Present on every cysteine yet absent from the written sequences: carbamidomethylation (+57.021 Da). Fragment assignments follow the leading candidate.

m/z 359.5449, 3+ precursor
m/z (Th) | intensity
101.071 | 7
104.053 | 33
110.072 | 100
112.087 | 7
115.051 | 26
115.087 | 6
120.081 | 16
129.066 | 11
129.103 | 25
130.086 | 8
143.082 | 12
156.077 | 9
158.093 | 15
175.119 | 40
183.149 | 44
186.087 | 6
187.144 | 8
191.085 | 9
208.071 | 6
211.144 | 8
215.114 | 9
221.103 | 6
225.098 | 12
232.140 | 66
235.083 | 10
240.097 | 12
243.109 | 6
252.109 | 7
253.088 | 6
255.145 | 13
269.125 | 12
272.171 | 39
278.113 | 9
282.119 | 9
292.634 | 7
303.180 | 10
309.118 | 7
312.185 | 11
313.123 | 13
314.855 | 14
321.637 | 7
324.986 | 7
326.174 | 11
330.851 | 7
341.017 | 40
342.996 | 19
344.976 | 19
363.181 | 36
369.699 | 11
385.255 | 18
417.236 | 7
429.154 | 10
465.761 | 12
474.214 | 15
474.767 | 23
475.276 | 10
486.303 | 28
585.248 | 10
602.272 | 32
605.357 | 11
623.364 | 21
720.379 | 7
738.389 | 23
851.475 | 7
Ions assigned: no assignments
Proposed sequence: unidentified

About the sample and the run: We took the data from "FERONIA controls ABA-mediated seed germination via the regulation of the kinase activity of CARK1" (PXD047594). Material from Arabidopsis thaliana was analysed. Experimental condition: material: immunoprecipitated protein; extract: immunoprecipitation, tryptic digest. The peptides come from proteins digested with trypsin. Spectra were acquired by HCD fragmentation; the instrument was Q Exactive HF.